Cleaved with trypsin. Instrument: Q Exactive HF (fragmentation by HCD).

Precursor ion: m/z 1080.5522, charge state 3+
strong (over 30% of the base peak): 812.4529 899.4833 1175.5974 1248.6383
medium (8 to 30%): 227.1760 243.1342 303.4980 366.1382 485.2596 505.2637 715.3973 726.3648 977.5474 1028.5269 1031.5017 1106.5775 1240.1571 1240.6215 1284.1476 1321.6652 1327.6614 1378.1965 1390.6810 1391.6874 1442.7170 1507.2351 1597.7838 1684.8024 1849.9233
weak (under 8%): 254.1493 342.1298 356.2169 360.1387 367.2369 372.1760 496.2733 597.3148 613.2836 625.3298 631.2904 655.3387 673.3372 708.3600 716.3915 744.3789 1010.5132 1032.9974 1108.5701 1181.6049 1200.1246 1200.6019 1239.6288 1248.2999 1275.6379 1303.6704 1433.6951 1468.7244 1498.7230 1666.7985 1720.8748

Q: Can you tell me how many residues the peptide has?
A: 29 amino acid residues.

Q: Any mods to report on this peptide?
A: No, there is none to report.

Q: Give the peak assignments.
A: 505.26 y4, 715.40 y6, 812.45 y7, 899.48 y8, 1028.53 y9, 1175.60 y10, 1303.67 y11, 1390.68 y12, 1200.12 y21(2+), 1248.64 y22(2+), 1284.15 y23(2+), 1327.66 y24(2+), 1378.20 y25(2+), 1442.72 y26(2+), 1507.24 y27(2+), 227.18 b2, 356.22 b3, 485.26 b4, 673.34 b6, 744.38 b7, 1181.60 b11, 1849.92 b17, 1106.58 b20(2+), 1010.51 y9-18, 1239.63 y22-18(2+), 1275.64 y23-17(2+), 1433.70 y26-18(2+), 1498.72 y27-17(2+), 655.34 b6-18, 726.36 b7-18, 243.13 int(LE), 342.13 int(EET-18), 360.14 int(EET), 372.18 int(LEE), 1391.69 y12 iso1

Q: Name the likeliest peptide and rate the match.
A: ILEETSAPPSRPLSLEESQFESPPLTQEK
Conf.: very strong, 99%